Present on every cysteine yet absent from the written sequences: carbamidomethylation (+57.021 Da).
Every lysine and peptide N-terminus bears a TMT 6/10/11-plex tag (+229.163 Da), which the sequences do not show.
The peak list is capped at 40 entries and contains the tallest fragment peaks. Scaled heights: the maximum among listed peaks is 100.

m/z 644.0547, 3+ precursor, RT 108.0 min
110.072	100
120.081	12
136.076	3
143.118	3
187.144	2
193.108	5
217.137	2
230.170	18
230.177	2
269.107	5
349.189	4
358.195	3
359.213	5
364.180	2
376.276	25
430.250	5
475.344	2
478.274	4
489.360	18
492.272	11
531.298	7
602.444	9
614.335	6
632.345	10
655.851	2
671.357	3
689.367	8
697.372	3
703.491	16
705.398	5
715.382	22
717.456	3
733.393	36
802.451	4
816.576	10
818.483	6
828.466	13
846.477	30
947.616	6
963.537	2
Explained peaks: 376.28 is y1+ +K | 489.36 is y2+ +L | 602.44 is y3+ +L | 703.49 is y4+ +T | 816.58 is y5+ +L | 947.62 is y6+ +M | 359.21 is b1+ +E | 430.25 is b2+ +A | 531.30 is b3+ +T | 632.35 is b4+ +T | 733.39 is b5+ +T | 846.48 is b6+ +L | 492.27 is b7++ +H | 614.34 is b9++ +ML | 715.38 is b5-H2O+ | 828.47 is b6-H2O+ | 655.85 is b10-H2O++ | 705.40 is a5+ | 818.48 is a6+ | 269.11 is int. HM | 110.07 is immonium H | 230.17 is tag ion
Candidate sequences: {"EATTTLHMLTLLK": 0.99}
Molecular formula: C81[13C]8H154N18[15N]2O24S; Precursor error: +2.5 ppm; Intensity explained: 85%; From protein: RRP12-like protein (RRP12, Q5JTH9); Organism: Homo sapiens

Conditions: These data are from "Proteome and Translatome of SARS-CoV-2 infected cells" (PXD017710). The specimen is from Homo sapiens. Sample details: run type: fraction series; material: cells; fraction: 7. Proteolysis: trypsin. Tandem mass spectra were obtained on Q Exactive HF by means of HCD fragmentation.